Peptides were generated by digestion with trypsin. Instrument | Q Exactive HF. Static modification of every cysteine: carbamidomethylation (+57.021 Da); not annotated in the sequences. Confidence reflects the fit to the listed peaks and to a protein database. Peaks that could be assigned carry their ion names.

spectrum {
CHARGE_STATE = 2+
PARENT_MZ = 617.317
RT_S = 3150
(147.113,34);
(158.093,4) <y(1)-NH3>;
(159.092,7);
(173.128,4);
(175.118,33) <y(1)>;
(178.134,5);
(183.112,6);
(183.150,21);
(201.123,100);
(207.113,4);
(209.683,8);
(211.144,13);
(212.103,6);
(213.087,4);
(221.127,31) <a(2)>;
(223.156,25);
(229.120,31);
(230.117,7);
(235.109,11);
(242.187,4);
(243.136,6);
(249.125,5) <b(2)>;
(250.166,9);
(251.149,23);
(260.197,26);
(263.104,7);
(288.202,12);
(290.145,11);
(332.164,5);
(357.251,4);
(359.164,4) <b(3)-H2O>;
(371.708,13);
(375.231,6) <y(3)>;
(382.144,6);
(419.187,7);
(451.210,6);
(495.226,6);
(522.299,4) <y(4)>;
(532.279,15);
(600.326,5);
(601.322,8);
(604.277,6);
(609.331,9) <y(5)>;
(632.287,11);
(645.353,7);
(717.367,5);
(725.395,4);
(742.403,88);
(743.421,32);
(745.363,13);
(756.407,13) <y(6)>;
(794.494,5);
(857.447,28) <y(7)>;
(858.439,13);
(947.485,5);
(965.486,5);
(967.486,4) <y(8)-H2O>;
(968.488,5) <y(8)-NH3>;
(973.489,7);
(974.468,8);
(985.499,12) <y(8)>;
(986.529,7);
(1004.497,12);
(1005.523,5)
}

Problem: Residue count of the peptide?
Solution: 10 residues in total.

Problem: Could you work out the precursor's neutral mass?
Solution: The neutral mass is 1232.619 Da, from (m/z − 1.00728) × 2.

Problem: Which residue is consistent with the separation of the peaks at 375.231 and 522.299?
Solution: The residue matching the gap of 147.068 is phenylalanine (F), residue mass 147.068.

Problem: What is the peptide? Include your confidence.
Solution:
#1 TFQTFSFLSR - high, 99%

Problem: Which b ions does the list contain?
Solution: b2.

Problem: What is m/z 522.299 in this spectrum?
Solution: m/z 522.299 corresponds to y(4), i.e. the last 4 residues (FLSR), charge 1+.

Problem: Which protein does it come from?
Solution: Deoxyguanosine kinase, mitochondrial (DGUOK, Q16854), residues 109 to 118.

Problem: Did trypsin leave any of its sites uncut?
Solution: No.